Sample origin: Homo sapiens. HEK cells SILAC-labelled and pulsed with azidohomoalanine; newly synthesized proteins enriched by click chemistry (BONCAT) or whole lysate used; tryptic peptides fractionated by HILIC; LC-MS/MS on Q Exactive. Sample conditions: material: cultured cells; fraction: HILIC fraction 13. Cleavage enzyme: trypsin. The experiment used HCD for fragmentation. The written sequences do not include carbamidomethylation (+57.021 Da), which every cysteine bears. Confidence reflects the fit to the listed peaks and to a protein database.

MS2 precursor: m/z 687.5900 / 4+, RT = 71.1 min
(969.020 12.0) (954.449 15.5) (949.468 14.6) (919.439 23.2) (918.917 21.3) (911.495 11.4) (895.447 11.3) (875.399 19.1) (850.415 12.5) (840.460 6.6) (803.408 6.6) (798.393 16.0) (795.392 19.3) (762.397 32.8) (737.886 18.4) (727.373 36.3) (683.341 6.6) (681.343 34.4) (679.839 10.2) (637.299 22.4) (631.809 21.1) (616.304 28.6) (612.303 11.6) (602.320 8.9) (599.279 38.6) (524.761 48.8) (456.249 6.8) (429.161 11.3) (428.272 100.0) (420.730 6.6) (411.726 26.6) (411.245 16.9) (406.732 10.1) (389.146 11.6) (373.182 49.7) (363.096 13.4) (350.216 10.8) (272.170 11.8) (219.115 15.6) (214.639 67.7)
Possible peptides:
#1 TRDPEKLASCDIVVDVGGEYDPRR (99%)
Mods: only the fixed ones
Calculated mass: 2746.3344 Da
Bonds covered: 11 of 23
Source protein: MYG1 exonuclease (MYG1, Q9HB07)
Peaks accounted for: 214.639 y3++, 363.096 int SCD, 373.182 b3, 389.146 int CDI, 411.245 y3-NH3, 411.726 b7-H2O++, 420.730 b7++, 428.272 y3, 456.249 b8++, 524.761 y9++, 599.279 b5, 631.809 y11++, 637.299 b11++, 681.343 y12++, 683.341 parent-NH3++++, 727.373 b6, 737.886 y13++, 795.392 y14++, 840.460 b7, 850.415 b15++, 911.495 b8, 918.917 y16++, 954.449 y17++